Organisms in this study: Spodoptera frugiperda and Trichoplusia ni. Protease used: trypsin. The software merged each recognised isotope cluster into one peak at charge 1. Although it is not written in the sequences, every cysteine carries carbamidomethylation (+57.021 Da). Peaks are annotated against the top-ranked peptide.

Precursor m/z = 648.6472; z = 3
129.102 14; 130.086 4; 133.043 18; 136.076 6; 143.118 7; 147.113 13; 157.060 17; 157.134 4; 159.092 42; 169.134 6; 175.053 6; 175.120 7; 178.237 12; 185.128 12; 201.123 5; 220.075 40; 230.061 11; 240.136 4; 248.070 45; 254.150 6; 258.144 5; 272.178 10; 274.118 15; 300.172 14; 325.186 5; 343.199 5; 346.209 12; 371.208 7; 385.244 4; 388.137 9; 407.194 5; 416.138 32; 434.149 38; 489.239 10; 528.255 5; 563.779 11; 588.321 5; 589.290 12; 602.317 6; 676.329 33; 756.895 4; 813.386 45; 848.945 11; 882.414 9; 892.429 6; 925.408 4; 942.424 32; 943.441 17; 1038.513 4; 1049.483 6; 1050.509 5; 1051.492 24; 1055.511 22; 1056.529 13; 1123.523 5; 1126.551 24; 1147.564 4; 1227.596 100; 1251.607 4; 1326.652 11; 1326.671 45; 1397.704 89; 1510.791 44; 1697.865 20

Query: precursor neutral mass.
1942.920 Da; that is (m/z − 1.00728) times 3.

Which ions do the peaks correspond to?
129.10	y1-H2O
130.09	y1-NH3
133.04	a1
147.11	y1
157.13	LA-CO internal
159.09	immonium W
185.13	LA internal
201.12	VT internal
220.08	a2
230.06	b2-H2O
248.07	b2
258.14	y2-NH3
272.18	WL-CO internal
274.12	SW internal
300.17	WL internal
343.20	AVTA internal
346.21	y3
371.21	WLA internal
385.24	LAVT internal
407.19	y7++
416.14	b3-H2O
434.15	b3
528.26	y9++
563.78	y10++
589.29	y5
676.33	y6
813.39	y7
848.95	y15++
925.41	y8-NH3
942.42	y8
1055.51	y9
1126.55	y10
1227.60	y11
1326.67	y12
1397.70	y13
1510.79	y14

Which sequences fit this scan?
1. CSWLAVTALEHSNEAQK: 0.99